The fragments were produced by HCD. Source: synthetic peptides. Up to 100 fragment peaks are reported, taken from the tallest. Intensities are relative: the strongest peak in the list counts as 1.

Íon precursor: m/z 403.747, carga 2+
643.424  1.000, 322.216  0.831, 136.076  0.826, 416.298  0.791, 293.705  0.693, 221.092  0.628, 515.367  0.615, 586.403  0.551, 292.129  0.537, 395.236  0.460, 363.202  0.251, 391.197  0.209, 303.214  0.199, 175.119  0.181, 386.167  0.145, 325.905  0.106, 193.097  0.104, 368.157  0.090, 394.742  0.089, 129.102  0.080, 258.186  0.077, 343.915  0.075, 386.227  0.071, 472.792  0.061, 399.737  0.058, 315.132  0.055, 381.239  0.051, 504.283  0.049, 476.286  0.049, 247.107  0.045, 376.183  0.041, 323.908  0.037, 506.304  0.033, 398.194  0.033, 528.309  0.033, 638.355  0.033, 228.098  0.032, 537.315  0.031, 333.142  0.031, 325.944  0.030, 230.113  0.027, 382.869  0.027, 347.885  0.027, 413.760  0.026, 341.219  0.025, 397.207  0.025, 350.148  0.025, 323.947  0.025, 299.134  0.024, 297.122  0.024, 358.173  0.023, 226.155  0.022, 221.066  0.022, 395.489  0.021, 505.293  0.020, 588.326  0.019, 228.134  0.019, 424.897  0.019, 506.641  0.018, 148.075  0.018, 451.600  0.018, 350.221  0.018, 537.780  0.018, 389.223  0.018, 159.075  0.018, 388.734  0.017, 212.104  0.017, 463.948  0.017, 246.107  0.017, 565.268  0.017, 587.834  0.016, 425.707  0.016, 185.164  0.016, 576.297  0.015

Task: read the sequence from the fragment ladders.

The uncharged mass of the precursor at m/z 403.747 (2+) is 805.479 Da.

Reading the y ions from the C-terminus, with water plus a proton (19.018) as the start:
y1 175.119: +156.101 = R
y2 303.214: +128.095 = K
y3 416.298: +113.084 = L/I
y4 515.367: +99.069 = V
y5 586.403: +71.036 = A
y6 643.424: +57.021 = G
Last y ion to whole peptide (MH+): 163.06 = Y

Stepping through the b ions from the N-terminus, beginning from a proton (1.007):
b2 221.092: +220.085 = a mass that would fit G + Y
b3 292.129: +71.037 = A
b4 391.197: +99.068 = V
b5 504.283: +113.086 = L/I
Gap from the last b ion to MH+ - H2O: 284.19 = a mass that would fit K + R

The peptide YGAVIKR is the match, with a theoretical mass of 805.481 Da. The steps do not tell L from I, so the letters chosen there are not shown by the ladders.

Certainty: secure
Peak identities:
175.119 → y1
303.214 → y2
416.298 → y3
515.367 → y4
258.186 → y4++
586.403 → y5
293.705 → y5++
643.424 → y6
322.216 → y6++
221.092 → b2
292.129 → b3
391.197 → b4
504.283 → b5
193.097 → a2
363.202 → a4
476.286 → a5
394.742 → prec-H2O++
395.236 → prec-NH3++
228.134 → GAV internal
341.219 → GAVI internal
136.076 → Imm-Y